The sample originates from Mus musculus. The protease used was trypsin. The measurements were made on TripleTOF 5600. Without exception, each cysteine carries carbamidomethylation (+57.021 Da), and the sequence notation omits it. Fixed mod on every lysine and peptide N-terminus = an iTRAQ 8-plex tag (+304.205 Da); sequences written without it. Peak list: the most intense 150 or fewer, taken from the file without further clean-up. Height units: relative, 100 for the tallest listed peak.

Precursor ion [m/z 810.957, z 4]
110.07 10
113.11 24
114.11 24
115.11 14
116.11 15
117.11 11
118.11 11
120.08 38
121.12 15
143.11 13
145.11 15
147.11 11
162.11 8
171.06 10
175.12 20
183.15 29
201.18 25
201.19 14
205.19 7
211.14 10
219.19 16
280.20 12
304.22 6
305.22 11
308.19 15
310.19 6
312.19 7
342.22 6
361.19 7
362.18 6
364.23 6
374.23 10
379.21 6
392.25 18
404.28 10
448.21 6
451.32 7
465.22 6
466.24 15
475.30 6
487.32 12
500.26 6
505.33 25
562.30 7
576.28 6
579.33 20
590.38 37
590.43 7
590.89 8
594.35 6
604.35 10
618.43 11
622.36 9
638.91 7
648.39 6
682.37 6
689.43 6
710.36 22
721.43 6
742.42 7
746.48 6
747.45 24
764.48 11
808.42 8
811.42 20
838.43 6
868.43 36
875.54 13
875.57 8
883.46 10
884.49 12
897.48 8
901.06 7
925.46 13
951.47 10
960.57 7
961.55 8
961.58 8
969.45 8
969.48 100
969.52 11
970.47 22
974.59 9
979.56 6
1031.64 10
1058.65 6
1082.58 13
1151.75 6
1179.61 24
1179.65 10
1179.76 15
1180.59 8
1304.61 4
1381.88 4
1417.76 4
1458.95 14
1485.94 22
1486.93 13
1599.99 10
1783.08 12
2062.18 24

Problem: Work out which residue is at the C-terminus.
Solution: Arginine (R)

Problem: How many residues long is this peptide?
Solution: It has 25 residues.

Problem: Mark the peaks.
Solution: reporter ion 113.11; reporter ion 114.11; reporter ion 115.11; reporter ion 116.11; reporter ion 117.11; reporter ion 118.11; reporter ion 121.12; y1 175.12; PI-CO internal 183.15; PI internal 211.14; PPI internal 308.19; PIT internal 312.19; y3-NH3 362.18; y3 379.21; b1 392.25; y4 466.24; b2-H2O 487.32; b2 505.33; y5-NH3 562.30; y5 579.33; b5^2 590.38; b6^2 638.91; y6 710.36; b4 747.45; y8 868.43; b12^2 901.06; y9-H2O 951.47; y9 969.48; b13^2 974.59; y10 1082.58; y11 1179.61; b5 1179.76; b12-H2O 1783.08; b14 2062.18

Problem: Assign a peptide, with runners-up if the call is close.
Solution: SLIEKPPILGGSFNPITGTMLSGFR [0.99]

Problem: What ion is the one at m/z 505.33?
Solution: That's b2 at m/z 505.33, in other words the first 2 residues (SL), charge 1+.